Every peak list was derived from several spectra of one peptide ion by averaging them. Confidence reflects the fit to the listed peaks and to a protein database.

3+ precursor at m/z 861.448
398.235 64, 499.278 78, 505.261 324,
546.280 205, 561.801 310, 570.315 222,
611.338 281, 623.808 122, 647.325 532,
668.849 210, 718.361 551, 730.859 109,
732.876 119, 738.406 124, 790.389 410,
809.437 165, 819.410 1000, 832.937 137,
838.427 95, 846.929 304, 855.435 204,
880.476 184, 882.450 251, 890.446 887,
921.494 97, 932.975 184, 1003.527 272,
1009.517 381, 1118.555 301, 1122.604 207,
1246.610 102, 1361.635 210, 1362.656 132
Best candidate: ATKPTAPAAAELVDQDLATATQEAAK, probability 99%
Modifications: none; Order not shown by the fragments: A1-P4, P7-A8, Q22-K26
Peak identities: y(8) (819.410), y(9) (890.446), y(7) (718.361), y(6) (647.325), b(16)^2 (790.389), b(11) (1009.517), b(11)^2 (505.261), b(12)^2 (561.801), b(17)^2 (846.929), y(11) (1118.555), b(13)^2 (611.338), y(10) (1003.527), b(18)^2 (882.450), b(6) (570.315), b(14)^2 (668.849), y(13) (1361.635), b(12) (1122.604), y(5) (546.280), p-18^3 (855.435), b(10) (880.476), b(19)^2 (932.975), b(9) (809.437), y(13) iso1 (1362.656), b(8) (738.406), y(12)^2 (623.808), b(15)^2 (732.876), y(14)^2 (730.859), y(12) (1246.610), b(17)-17^2 (838.427), b(5) (499.278), b(4) (398.235)

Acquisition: Source species: Zea mays. Note that fragmentation was by CID.